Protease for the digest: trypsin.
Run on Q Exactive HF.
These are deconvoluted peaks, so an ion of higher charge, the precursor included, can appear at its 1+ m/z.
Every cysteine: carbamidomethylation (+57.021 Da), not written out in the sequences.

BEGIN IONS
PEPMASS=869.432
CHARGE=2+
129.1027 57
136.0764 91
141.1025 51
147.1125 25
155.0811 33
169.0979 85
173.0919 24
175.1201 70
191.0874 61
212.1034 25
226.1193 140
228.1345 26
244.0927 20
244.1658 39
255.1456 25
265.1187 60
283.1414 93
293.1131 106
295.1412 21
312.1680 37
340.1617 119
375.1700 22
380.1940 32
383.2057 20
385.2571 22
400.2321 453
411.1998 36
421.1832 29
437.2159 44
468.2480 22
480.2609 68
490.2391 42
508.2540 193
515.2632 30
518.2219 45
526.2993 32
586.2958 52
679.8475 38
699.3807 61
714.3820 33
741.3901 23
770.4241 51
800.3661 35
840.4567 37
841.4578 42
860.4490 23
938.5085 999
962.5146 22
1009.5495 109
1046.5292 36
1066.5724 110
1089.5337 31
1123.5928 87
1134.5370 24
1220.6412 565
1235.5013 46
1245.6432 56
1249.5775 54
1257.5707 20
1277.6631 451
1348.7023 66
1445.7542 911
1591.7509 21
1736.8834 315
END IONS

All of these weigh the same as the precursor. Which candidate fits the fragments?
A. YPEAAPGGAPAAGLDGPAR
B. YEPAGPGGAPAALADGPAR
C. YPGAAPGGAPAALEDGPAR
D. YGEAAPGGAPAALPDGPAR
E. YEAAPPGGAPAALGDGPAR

Final answer: B, YEPAGPGGAPAALADGPAR. Matched fragment ions of the b and y series: 5 for A, 18 for B, 3 for C, 3 for D and 5 for E.

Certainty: 0.99
Assigned peaks:
| m/z | ion |
|---|---|
| 136.0764 | Imm-Y |
| 141.1025 | int. PA-CO |
| 155.0811 | int. GP |
| 169.0979 | int. PA |
| 175.1201 | y1+ |
| 212.1034 | int. GPG |
| 226.1193 | int. PAG |
| 244.0927 | int. ADG |
| 265.1187 | a2+ |
| 283.1414 | int. AGPG |
| 293.1131 | b2+ |
| 380.1940 | int. PAGPG |
| 383.2057 | y4-NH3+ |
| 400.2321 | y4+ |
| 437.2159 | int. PAGPGG |
| 515.2632 | y5+ |
| 518.2219 | b5+ |
| 586.2958 | y6+ |
| 699.3807 | y7+ |
| 714.3820 | y17-H2O++ |
| 770.4241 | y8+ |
| 800.3661 | b9+ |
| 841.4578 | y9+ |
| 938.5085 | y10+ |
| 1009.5495 | y11+ |
| 1066.5724 | y12+ |
| 1123.5928 | y13+ |
| 1220.6412 | y14+ |
| 1277.6631 | y15+ |
| 1348.7023 | y16+ |
| 1445.7542 | y17+ |